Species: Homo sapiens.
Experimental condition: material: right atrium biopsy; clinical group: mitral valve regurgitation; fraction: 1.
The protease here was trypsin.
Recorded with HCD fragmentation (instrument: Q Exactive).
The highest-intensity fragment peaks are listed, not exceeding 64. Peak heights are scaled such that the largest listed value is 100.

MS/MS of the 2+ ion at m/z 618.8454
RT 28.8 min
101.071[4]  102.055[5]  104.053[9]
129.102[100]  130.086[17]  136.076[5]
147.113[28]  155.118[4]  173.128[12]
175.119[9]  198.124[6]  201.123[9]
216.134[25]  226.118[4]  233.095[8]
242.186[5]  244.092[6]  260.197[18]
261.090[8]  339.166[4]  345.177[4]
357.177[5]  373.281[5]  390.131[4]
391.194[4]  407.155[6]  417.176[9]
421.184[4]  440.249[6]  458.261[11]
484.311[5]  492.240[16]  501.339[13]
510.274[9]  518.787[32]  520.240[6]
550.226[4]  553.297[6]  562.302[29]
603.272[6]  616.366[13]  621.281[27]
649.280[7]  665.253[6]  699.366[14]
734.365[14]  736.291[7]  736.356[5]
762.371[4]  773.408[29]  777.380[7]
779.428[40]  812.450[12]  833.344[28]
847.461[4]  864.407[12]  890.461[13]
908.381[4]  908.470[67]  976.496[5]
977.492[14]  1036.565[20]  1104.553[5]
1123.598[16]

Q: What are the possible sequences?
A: LSKEYDQLLK - 99%

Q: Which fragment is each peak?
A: 101.07 = imm(Q) | 102.06 = imm(E) | 129.10 = y1-H2O | 130.09 = y1-NH3 | 136.08 = imm(Y) | 147.11 = y1 | 173.13 = a2 | 198.12 = SK-H2O internal | 201.12 = b2 | 216.13 = SK internal | 242.19 = y2-H2O | 244.09 = DQ internal | 260.20 = y2 | 345.18 = SKE internal | 357.18 = DQL internal | 373.28 = y3 | 407.16 = YDQ internal | 440.25 = b4-H2O | 458.26 = b4 | 484.31 = y4-NH3 | 501.34 = y4 | 510.27 = y8-NH3^2+ | 518.79 = y8^2+ | 520.24 = YDQL internal | 553.30 = y9-H2O^2+ | 562.30 = y9^2+ | 616.37 = y5 | 736.36 = b6 | 779.43 = y6 | 864.41 = b7 | 890.46 = y7-H2O | 908.47 = y7 | 977.49 = b8 | 1036.57 = y8 | 1123.60 = y9

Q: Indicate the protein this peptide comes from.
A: B-cell receptor-associated protein 29 (BCAP29, Q9UHQ4), residues 215 to 224.

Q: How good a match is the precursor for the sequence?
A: The calculated m/z is 618.8454, so the error is +0.1 ppm.

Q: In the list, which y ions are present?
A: y1, y2, y3, y4, y5, y6, y7, y8 and y9.